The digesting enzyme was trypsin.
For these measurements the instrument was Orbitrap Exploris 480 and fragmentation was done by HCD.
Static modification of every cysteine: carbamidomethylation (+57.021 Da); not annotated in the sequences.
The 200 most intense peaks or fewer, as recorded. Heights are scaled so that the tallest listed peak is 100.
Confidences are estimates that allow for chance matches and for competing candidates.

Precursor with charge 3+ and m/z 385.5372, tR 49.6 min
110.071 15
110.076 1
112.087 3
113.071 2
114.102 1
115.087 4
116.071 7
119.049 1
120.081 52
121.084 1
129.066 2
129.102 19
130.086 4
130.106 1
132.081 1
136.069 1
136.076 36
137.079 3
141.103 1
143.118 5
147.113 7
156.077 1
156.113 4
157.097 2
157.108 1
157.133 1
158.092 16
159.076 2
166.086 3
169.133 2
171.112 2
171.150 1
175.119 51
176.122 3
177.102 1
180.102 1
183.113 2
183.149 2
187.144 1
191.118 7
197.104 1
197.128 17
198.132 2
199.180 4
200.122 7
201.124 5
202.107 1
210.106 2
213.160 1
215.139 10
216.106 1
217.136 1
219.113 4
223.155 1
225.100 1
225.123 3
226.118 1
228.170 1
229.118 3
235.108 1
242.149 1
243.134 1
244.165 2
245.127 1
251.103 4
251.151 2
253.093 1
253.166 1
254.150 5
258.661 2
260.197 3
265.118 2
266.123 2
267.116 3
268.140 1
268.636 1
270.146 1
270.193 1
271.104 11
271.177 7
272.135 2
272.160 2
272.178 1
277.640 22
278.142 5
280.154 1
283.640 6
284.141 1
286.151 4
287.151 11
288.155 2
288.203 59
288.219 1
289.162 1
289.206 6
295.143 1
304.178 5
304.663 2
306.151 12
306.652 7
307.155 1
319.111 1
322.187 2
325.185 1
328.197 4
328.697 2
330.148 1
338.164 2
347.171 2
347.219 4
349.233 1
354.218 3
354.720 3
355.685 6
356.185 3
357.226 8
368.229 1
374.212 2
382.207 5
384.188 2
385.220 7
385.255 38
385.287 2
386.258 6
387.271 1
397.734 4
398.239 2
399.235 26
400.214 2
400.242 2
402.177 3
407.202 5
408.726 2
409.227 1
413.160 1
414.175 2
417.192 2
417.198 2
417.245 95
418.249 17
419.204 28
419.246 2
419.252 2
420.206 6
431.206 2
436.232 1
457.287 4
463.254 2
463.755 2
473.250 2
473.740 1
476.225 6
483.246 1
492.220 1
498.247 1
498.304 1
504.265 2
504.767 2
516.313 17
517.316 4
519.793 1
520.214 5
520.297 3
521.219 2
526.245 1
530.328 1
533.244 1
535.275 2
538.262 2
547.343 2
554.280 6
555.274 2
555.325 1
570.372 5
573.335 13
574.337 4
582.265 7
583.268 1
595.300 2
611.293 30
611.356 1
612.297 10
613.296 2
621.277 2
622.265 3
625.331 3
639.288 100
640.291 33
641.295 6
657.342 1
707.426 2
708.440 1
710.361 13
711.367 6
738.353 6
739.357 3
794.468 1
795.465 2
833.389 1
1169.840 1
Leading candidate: FRDYGVEIR (99%)
Precursor error: +1.5 ppm
Intensity explained: 64%
Bond coverage: 8 of 8
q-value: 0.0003
Peaks accounted for: 175.119 [y1]; 288.203 [y2]; 417.245 [y3]; 516.313 [y4]; 258.661 [y4++]; 573.335 [y5]; 504.265 [y8++]; 304.178 [b2]; 419.204 [b3]; 210.106 [b3++]; 582.265 [b4]; 639.288 [b5]; 738.353 [b6]; 157.108 [y1-H2O]; 158.092 [y1-NH3]; 270.193 [y2-H2O]; 271.177 [y2-NH3]; 399.235 [y3-H2O]; 400.214 [y3-NH3]; 200.122 [y3-H2O++]; 498.304 [y4-H2O]; 555.325 [y5-H2O]; 287.151 [b2-NH3]; 402.177 [b3-NH3]; 621.277 [b5-H2O]; 622.265 [b5-NH3]; 611.293 [a5]; 710.361 [a6]; 129.102 [int. GV-CO]; 157.097 [int. GV]; 201.124 [int. VE-CO]; 215.139 [int. EI-CO]; 225.123 [int. EI-H2O]; 229.118 [int. VE]; 243.134 [int. EI]; 272.135 [int. RD]; 492.220 [int. RDYG]; 112.087 [R-NH3 immonium]; 120.081 [F immonium]; 136.076 [Y immonium]; 121.084 [F immonium 13C]; 130.106 [int. GV-CO 13C]; 137.079 [Y immonium 13C]; 176.122 [y1 13C]; 272.178 [y2-NH3 13C]; 288.155 [b2-NH3 13C]; 289.206 [y2 13C]; 400.242 [y3-H2O 13C]; 418.249 [y3 13C]; 419.252 [y3 13C2]; 420.206 [b3 13C]; 504.767 [y8++ 13C]; 517.316 [y4 13C]; 574.337 [y5 13C]; 583.268 [b4 13C]; 612.297 [a5 13C]; 613.296 [a5 13C2]; 640.291 [b5 13C]; 641.295 [b5 13C2]; 711.367 [a6 13C]; 739.357 [b6 13C]